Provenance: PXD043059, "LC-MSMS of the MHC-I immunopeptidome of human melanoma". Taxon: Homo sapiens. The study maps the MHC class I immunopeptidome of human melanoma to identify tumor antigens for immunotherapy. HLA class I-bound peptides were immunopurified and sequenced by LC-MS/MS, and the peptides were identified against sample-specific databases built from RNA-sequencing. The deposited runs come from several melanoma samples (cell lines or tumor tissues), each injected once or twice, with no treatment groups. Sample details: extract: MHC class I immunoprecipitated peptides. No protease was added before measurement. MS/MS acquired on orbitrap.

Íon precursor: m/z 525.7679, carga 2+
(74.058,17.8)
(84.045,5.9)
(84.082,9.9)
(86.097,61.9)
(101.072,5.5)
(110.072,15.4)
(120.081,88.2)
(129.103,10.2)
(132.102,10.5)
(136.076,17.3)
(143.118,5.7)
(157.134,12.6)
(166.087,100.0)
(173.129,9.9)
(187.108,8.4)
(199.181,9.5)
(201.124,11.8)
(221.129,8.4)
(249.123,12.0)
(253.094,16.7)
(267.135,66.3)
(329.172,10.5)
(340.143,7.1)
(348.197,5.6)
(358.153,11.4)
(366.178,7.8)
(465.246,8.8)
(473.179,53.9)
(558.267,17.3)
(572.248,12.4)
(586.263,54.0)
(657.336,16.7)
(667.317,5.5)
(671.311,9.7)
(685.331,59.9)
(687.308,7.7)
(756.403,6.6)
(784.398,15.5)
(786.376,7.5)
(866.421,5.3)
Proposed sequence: GYHDIVVTF
Estimated probability: 99%
Modifications: none | Calculated mass: 1049.5182 Da | Mass error: +2.9 ppm | Explained intensity: 80% | Backbone bonds with an ion: 6 of 8 | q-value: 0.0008 | Protein's organism: Homo sapiens | Measured neutral mass: 1049.521 Da | Residues whose order the peaks leave open: G1-H3
Labelled peaks: 86.10 is Imm-L/I, 110.07 is Imm-H, 120.08 is Imm-F, 136.08 is Imm-Y, 166.09 is y1, 173.13 is internal-VT-CO, 201.12 is internal-VT, 249.12 is y2-H2O, 253.09 is internal-HD, 267.14 is y2, 340.14 is b3-H2O, 358.15 is b3, 366.18 is internal-HDI, 465.25 is internal-HDIV, 473.18 is b4, 558.27 is a5, 586.26 is b5, 657.34 is a6, 667.32 is b6-H2O, 685.33 is b6, 756.40 is a7, 784.40 is b7